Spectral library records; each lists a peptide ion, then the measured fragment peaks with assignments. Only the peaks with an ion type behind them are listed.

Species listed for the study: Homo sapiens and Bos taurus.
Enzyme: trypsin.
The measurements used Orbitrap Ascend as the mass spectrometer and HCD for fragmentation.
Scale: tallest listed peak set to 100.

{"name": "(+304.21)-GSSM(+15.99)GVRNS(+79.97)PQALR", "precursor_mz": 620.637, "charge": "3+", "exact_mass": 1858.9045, "peaks": [[158.091,9,"y1-NH3+"],[175.118,52,"y1+"],[271.174,9,"y2-NH3+"],[288.199,19,"y2+"],[305.213,22,"whole tag"],[359.236,8,"y3+"],[555.285,8,"b8++"],[584.347,100,"y5+"],[587.979,71,"prec-H3PO4+++"],[589.299,11,"y10++"],[589.793,50,"b9-H3PO4++"],[599.305,84,"prec-CH4SO+++"],[614.629,9,"prec-H2O+++"],[676.353,7,"b5-CH4SO+"],[767.408,12,"y7-H3PO4+"],[794.413,7,"b13-H3PO4++"],[794.907,8,"b13-H3PO4++ isotope"]]}
Probability correct: 90%

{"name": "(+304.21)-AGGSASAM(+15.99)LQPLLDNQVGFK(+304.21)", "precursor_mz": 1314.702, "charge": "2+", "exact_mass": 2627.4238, "peaks": [[376.248,14,"b1+"],[451.313,43,"y1+"],[577.325,8,"b4+"],[648.353,15,"b5+"],[655.411,63,"y3+"],[735.394,12,"b6+"],[754.465,19,"y4+"],[806.421,19,"b7+"],[953.463,15,"b8+"],[996.584,39,"y6+"],[1066.560,22,"b9+"],[1130.603,43,"b10-CH4SO+"],[1194.603,77,"b10+"],[1224.696,18,"y8+"],[1404.752,18,"b12+"],[1434.823,100,"y10+"],[1517.844,11,"b13+"],[1562.885,17,"y11+"],[1632.858,20,"b14+"],[1894.016,12,"y14+"]]}
Probability correct: 99%

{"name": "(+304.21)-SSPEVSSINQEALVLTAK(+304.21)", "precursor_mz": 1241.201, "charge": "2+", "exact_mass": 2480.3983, "peaks": [[305.213,20,"whole tag"],[392.241,33,"b1+"],[451.313,84,"y1+"],[479.273,51,"b2+"],[522.352,50,"y2+"],[623.398,81,"y3+"],[705.367,47,"b4+"],[736.483,100,"y4+"],[804.433,60,"b5+"],[835.548,45,"y5+"],[891.472,33,"b6+"],[948.634,25,"y6+"],[978.496,20,"b7+"],[1019.671,27,"y7+"],[1073.571,16,"b8-H2O+"],[1091.573,39,"b8+"],[1148.724,17,"y8+"],[1276.777,12,"y9+"],[1333.691,24,"b10+"],[1390.818,34,"y10+"],[1462.732,34,"b11+"],[1533.759,37,"b12+"],[1590.940,20,"y12+"],[1646.840,46,"b13+"],[1677.952,40,"y13+"],[1745.897,68,"b14+"],[1858.976,38,"b15+"]]}
Probability correct: 99%

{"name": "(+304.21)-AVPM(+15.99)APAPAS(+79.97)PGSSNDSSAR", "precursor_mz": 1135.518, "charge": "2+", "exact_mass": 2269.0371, "peaks": [[175.118,10,"y1+"],[305.212,8,"whole tag"],[348.254,13,"a1+"],[376.248,73,"b1+"],[420.216,28,"y4+"],[447.321,15,"a2+"],[475.316,100,"b2+"],[484.219,3,"PM(+15.99)APA internal"],[535.243,3,"y5+"],[655.405,5,"b4-CH4SO+"],[719.401,5,"b4+"],[726.440,8,"b5-CH4SO+"],[736.317,4,"y7+"],[790.439,10,"b5+"],[958.532,8,"b7+"],[959.412,4,"y10-H2O+"],[977.421,51,"y10+"],[1086.532,4,"prec-H3PO4++"],[1127.011,8,"prec-NH3++"],[1195.630,7,"b10-H3PO4+"],[1214.532,17,"y13-H3PO4+"],[1215.531,21,"y13-H3PO4+ isotope"],[1382.611,12,"y15-H3PO4+"],[1453.655,4,"y16-H3PO4+"],[1480.588,5,"y15+"],[1481.596,6,"y15+ isotope"],[1697.736,8,"y18-H3PO4+"],[1731.719,4,"y18-CH4SO+"],[1795.716,5,"y18+"],[1796.720,8,"y18+ isotope"]]}
Probability correct: 99%